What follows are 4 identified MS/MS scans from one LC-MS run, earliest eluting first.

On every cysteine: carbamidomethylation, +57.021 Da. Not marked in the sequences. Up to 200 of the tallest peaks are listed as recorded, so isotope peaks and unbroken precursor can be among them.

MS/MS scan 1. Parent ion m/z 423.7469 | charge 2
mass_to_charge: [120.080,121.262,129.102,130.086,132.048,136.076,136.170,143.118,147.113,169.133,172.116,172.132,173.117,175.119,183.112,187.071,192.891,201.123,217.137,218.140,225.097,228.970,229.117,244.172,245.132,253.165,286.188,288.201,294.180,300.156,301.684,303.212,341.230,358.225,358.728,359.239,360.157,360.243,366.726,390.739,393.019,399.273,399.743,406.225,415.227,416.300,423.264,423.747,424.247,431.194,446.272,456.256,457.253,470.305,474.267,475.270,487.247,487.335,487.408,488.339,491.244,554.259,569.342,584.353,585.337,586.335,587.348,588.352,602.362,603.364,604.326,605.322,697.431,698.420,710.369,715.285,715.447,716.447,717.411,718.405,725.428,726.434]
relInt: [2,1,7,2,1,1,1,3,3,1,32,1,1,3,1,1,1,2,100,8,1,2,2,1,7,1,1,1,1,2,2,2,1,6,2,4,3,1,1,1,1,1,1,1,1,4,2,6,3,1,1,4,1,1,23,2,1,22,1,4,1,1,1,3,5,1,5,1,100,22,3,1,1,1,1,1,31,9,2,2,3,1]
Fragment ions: 129.102 = y1-H2O | 130.086 = y1-NH3 | 147.113 = y1 | 187.071 = int. DA | 201.123 = int. ID-CO | 217.137 = a2 | 218.140 = a2 13C | 229.117 = int. ID | 244.172 = y4++ | 245.132 = b2 | 286.188 = y2-NH3 | 300.156 = int. IDA | 301.684 = y5++ | 303.212 = y2 | 341.230 = int. ALR | 358.225 = y6++ | 358.728 = y6++ 13C | 360.157 = b3 | 399.273 = y3-NH3 | 415.227 = precursor-NH3++ | 416.300 = y3 | 423.747 = precursor++ | 424.247 = precursor++ 13C | 431.194 = b4 | 456.256 = int. DALR | 470.305 = y4-NH3 | 487.335 = y4 | 488.339 = y4 13C | 584.353 = y5-H2O | 585.337 = y5-NH3 | 586.335 = y5-NH3 13C | 602.362 = y5 | 603.364 = y5 13C | 697.431 = y6-H2O | 698.420 = y6-NH3 | 715.447 = y6 | 716.447 = y6 13C
Best match: MIDALRK, secure, 98%
Measured neutral mass: 845.479 Da

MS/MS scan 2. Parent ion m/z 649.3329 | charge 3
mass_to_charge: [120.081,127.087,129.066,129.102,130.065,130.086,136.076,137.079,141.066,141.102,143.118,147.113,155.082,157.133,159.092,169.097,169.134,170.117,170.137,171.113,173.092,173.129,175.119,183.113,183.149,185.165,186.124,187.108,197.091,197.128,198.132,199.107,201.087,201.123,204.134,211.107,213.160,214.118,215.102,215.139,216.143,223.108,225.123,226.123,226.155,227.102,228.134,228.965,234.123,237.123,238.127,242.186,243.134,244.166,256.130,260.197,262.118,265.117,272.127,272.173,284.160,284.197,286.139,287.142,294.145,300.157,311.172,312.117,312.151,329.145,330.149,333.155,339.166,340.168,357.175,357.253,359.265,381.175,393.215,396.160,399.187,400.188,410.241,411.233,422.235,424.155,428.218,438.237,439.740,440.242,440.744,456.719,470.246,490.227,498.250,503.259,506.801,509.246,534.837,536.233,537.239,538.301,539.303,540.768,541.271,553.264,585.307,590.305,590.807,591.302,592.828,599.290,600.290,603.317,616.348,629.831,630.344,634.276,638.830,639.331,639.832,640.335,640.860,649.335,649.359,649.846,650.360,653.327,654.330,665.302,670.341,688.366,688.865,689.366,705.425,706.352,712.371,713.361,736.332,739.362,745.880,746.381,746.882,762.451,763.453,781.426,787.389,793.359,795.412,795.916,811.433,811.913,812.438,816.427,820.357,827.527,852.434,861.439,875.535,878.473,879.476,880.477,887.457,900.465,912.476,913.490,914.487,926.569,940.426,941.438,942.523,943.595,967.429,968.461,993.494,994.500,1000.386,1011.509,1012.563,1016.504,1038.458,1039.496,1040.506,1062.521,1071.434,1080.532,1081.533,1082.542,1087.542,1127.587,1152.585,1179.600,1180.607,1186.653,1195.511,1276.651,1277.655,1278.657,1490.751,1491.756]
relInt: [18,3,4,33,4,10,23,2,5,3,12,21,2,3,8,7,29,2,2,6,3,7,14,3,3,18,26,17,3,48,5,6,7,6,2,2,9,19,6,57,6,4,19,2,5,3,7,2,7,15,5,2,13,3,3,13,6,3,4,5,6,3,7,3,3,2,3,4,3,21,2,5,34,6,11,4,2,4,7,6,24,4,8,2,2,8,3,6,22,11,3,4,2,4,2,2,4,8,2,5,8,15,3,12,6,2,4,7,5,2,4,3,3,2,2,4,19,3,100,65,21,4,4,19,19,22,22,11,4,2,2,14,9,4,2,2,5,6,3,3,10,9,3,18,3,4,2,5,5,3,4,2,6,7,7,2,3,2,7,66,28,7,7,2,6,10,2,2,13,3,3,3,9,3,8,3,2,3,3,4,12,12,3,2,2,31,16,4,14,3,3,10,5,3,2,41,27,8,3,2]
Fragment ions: 136.076 = immonium Y | 137.079 = immonium Y 13C | 169.097 = int. VS-H2O | 169.134 = int. VP-CO | 170.137 = int. VP-CO 13C | 173.129 = int. VT-CO | 175.119 = y1 | 183.113 = int. VT-H2O | 186.124 = int. NV-CO | 187.108 = int. VS | 197.128 = int. VP | 198.132 = int. VP 13C | 201.123 = int. VT | 214.118 = int. NV | 215.102 = int. VD | 215.139 = a2 | 216.143 = a2 13C | 225.123 = b2-H2O | 226.155 = int. PK | 228.134 = int. LN | 243.134 = b2 | 284.160 = int. PVS | 329.145 = int. NVD | 330.149 = int. NVD 13C | 339.166 = b3-H2O | 340.168 = b3-H2O 13C | 357.175 = b3 | 399.187 = int. PVSD | 400.188 = int. PVSD 13C | 438.237 = b4-H2O | 439.740 = y7++ | 440.242 = y7++ 13C | 440.744 = y7++ 13C2 | 538.301 = y4 | 539.303 = y4 13C | 540.768 = y9++ | 541.271 = y9++ 13C | 553.264 = b5-H2O | 590.305 = y10++ | 590.807 = y10++ 13C | 603.317 = int. PKDYV | 629.831 = y11-H2O++ | 638.830 = y11++ | 639.331 = y11++ 13C | 639.832 = y11++ 13C2 | 640.335 = y11++ 13C3 | 649.335 = precursor+++ | 653.327 = y5 | 654.330 = y5 13C | 670.341 = b6 | 688.366 = y12++ | 688.865 = y12++ 13C | 689.366 = y12++ 13C2 | 745.880 = y13++ | 746.381 = y13++ 13C | 746.882 = y13++ 13C2 | 781.426 = y6 | 795.412 = y14++ | 795.916 = y14++ 13C | 852.434 = y15++ | 861.439 = y7-NH3 | 878.473 = y7 | 879.476 = y7 13C | 880.477 = y7 13C2 | 900.465 = y16-NH3++ | 993.494 = y8 | 994.500 = y8 13C | 1062.521 = y9-H2O | 1080.532 = y9 | 1081.533 = y9 13C | 1082.542 = y9 13C2 | 1179.600 = y10 | 1180.607 = y10 13C | 1276.651 = y11 | 1277.655 = y11 13C | 1278.657 = y11 13C2 | 1490.751 = y13 | 1491.756 = y13 13C
Best match: ELNVDVPVSDPKDYVTR, secure, 99%
Measured neutral mass: 1944.977 Da

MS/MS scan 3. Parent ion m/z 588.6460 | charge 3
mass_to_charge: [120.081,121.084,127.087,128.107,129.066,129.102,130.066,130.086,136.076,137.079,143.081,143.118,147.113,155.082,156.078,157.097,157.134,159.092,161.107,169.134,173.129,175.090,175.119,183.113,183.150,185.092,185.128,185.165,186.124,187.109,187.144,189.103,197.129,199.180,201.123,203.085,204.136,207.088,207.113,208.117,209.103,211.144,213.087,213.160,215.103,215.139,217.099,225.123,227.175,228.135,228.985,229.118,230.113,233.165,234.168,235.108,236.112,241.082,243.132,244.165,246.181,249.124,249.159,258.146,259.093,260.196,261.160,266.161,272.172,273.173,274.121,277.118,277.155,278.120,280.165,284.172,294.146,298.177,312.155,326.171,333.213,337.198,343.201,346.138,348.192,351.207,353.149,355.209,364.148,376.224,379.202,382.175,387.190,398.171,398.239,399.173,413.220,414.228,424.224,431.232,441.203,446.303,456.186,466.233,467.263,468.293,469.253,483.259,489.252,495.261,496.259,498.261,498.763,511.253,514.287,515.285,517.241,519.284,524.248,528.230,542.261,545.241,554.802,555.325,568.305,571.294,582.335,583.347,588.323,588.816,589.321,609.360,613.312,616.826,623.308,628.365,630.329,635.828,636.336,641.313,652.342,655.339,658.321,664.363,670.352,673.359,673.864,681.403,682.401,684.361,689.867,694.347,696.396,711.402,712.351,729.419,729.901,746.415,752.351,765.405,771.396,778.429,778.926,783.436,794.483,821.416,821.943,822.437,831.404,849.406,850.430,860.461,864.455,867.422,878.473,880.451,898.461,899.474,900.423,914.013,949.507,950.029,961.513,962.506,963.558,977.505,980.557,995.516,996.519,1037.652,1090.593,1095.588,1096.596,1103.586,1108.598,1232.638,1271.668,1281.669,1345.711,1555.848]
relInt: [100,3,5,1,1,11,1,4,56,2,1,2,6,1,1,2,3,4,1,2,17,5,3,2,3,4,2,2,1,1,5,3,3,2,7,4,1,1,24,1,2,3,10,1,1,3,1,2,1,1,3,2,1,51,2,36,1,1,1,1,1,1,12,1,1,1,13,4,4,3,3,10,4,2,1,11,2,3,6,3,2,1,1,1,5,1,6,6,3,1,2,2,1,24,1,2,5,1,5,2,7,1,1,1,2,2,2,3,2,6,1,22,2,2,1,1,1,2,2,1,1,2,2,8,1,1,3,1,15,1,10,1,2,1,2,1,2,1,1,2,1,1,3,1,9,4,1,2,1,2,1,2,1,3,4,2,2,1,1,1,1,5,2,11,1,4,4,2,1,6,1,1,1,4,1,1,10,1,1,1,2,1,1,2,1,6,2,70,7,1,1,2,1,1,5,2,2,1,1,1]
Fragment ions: 129.102 = y1-H2O | 130.086 = y1-NH3 | 147.113 = y1 | 159.092 = immonium W | 173.129 = a2 | 183.113 = b2-H2O | 201.123 = b2 | 258.146 = b3 | 266.161 = y2-H2O | 284.172 = y2 | 469.253 = y4 | 483.259 = b6 | 582.335 = y5 | 681.403 = y6 | 682.401 = y6 13C | 689.867 = y11++ | 794.483 = y7 | 980.557 = y8 | 1095.588 = y9 | 1096.596 = y9 13C | 1281.669 = y10
Best match: TVGAGPWDWLVIGQHK, probable, 90%
Measured neutral mass: 1762.916 Da
Probably co-isolated: FIYAYIPDIDSLAHK, charge 3, m/z 589.31; its peaks: 261.160 = b2 | 355.209 = y3 | 424.224 = b3 | 468.293 = y4 | 495.261 = b4 | 555.325 = y5 | 658.321 = b5 | 670.352 = y6 | 783.436 = y7 | 898.461 = y8 | 995.516 = y9 | 1108.598 = y10 | 1271.668 = y11

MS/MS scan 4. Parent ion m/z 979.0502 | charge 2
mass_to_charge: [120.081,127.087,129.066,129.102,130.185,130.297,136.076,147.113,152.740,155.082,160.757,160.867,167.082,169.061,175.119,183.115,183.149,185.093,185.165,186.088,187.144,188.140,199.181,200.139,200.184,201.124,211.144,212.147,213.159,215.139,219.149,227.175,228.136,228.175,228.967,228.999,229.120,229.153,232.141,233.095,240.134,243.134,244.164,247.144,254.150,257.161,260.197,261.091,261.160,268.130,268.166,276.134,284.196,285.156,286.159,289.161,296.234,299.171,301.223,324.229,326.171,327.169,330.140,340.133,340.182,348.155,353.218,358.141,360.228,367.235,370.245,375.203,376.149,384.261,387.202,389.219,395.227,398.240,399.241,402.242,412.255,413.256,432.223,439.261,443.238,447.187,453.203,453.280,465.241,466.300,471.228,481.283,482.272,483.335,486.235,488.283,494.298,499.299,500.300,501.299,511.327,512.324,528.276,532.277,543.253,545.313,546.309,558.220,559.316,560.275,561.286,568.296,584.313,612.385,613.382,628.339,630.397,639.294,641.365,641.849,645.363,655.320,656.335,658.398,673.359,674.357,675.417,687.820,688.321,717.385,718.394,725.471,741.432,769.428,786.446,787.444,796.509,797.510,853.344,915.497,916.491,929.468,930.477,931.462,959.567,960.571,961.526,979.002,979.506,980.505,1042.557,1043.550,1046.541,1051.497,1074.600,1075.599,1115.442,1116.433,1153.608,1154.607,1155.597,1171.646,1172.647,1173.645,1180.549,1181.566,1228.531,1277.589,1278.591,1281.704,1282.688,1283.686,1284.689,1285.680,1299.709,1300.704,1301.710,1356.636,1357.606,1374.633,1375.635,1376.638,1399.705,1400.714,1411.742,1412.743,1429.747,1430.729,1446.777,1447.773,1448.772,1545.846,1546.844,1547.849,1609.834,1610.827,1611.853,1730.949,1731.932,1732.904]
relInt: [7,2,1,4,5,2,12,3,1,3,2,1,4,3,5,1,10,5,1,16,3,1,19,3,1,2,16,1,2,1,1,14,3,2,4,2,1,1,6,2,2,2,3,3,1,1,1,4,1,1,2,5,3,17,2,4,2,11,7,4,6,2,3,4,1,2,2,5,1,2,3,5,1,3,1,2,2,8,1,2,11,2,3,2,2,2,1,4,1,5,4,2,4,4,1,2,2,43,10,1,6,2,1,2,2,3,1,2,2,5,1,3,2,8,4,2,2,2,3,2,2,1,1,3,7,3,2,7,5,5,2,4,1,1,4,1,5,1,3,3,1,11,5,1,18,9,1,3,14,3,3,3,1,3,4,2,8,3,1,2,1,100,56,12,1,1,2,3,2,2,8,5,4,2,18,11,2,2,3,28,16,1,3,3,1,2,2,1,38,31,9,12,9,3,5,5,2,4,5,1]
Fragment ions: 120.081 = immonium F | 136.076 = immonium Y | 175.119 = y1 | 183.149 = int. LP-CO | 186.088 = int. GQ | 199.181 = a2 | 200.139 = int. QV-CO | 200.184 = a2 13C | 211.144 = int. LP | 212.147 = int. LP 13C | 219.149 = int. VF-CO | 227.175 = b2 | 228.136 = int. QV | 232.141 = y2 | 247.144 = int. VF | 268.166 = int. PIG | 276.134 = int. FQ | 284.196 = b3 | 285.156 = int. GQV | 286.159 = int. GQV 13C | 289.161 = y3 | 299.171 = int. IGQ | 324.229 = int. LLP | 375.203 = int. QVF | 376.149 = int. PDY | 384.261 = a4 | 395.227 = b4-NH3 | 398.240 = int. IGQV | 399.241 = int. IGQV 13C | 402.242 = y4 | 412.255 = b4 | 413.256 = b4 13C | 432.223 = int. GQVF | 447.187 = int. PDYA | 482.272 = y5-NH3 | 494.298 = b5-NH3 | 499.299 = y5 | 500.300 = y5 13C | 501.299 = y5 13C2 | 511.327 = b5 | 560.275 = int. PDYAL | 612.385 = y6 | 630.397 = a6 | 641.365 = b6-NH3 | 641.849 = y12-NH3++ | 658.398 = b6 | 673.359 = int. PDYALL | 674.357 = int. PDYALL 13C | 725.471 = y7 | 769.428 = b7-NH3 | 786.446 = b7 | 787.444 = b7 13C | 796.509 = y8 | 797.510 = y8 13C | 959.567 = y9 | 960.571 = y9 13C | 1074.600 = y10 | 1075.599 = y10 13C | 1154.607 = y11-NH3 | 1171.646 = y11 | 1172.647 = y11 13C | 1173.645 = y11 13C2 | 1281.704 = y12-H2O | 1282.688 = y12-NH3 | 1283.686 = y12-NH3 13C | 1284.689 = y12-NH3 13C2 | 1299.709 = y12 | 1300.704 = y12 13C | 1301.710 = y12 13C2 | 1429.747 = y13-NH3 | 1446.777 = y13 | 1447.773 = y13 13C | 1448.772 = y13 13C2 | 1545.846 = y14 | 1546.844 = y14 13C | 1547.849 = y14 13C2 | 1730.949 = y16
Best match: LIGQVFQPDYALLPIGGR, secure, 99%
Measured neutral mass: 1956.086 Da

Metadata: The sample: organism: Metallosphaera javensis and Candidatus Micrarchaeota ARM-1; material: whole cells; treatment: co-culture with symbiont ARM-1. Digestion enzyme: trypsin. These are HCD spectra acquired on Orbitrap Exploris 480.